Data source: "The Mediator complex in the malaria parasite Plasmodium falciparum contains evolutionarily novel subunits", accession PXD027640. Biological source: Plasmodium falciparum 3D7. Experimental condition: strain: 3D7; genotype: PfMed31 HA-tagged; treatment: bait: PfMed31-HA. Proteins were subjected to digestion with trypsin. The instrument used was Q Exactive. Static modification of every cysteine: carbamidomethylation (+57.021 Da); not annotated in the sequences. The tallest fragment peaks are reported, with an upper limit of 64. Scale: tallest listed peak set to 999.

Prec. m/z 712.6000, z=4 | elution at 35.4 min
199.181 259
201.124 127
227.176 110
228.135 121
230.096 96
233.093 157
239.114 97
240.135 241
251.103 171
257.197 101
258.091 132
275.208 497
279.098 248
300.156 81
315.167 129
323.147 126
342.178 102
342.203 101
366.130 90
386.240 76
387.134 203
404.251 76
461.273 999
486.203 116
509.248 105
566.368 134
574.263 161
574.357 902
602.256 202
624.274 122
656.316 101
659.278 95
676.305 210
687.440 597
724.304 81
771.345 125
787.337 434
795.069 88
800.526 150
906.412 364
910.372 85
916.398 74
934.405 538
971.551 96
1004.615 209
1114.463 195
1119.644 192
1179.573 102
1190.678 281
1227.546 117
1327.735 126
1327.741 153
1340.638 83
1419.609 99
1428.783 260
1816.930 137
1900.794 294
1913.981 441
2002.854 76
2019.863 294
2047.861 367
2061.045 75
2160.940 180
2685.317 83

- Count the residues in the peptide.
  25 residues in total.

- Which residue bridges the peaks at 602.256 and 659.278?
  The peaks are 57.022 apart, matching glycine (G) with residue mass 57.021.

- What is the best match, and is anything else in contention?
  YDSVHGQFPCEVTHADGFLLIGEKK, probability 99%

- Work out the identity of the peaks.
  m/z 461.273: y4
m/z 574.357: y5
m/z 687.440: y6
m/z 934.405: b8
m/z 275.208: y2
m/z 1913.981: y17
m/z 787.337: b7
m/z 2047.861: b18
m/z 906.412: a8
m/z 2019.863: a18
m/z 1900.794: b17
m/z 1190.678: y11
m/z 1428.783: y13
m/z 199.181: internal LL-CO
m/z 279.098: b2
m/z 1004.615: y9
m/z 387.134: internal PCE
m/z 602.256: b5
m/z 1119.644: y10
m/z 2160.940: b19
m/z 251.103: a2
m/z 574.263: a5
m/z 800.526: y7
m/z 1816.930: y16
m/z 258.091: internal PC
m/z 315.167: internal GEK
m/z 201.124: internal VT
m/z 323.147: internal HGQ
m/z 1327.735: y12
m/z 486.203: internal PCEV
m/z 227.176: internal LL
m/z 257.197: y2-H2O
m/z 1419.609: b12
m/z 239.114: internal TH
m/z 230.096: internal PC-CO
m/z 659.278: b6
m/z 366.130: b3
m/z 795.069: y21+++
m/z 300.156: internal IGE
m/z 386.240: y3-H2O
m/z 404.251: y3
m/z 2061.045: y18
m/z 916.398: b8-H2O

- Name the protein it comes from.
  Glyceraldehyde-3-phosphate dehydrogenase (PF3D7_1462800, Q8IKK7), residues 49 to 73.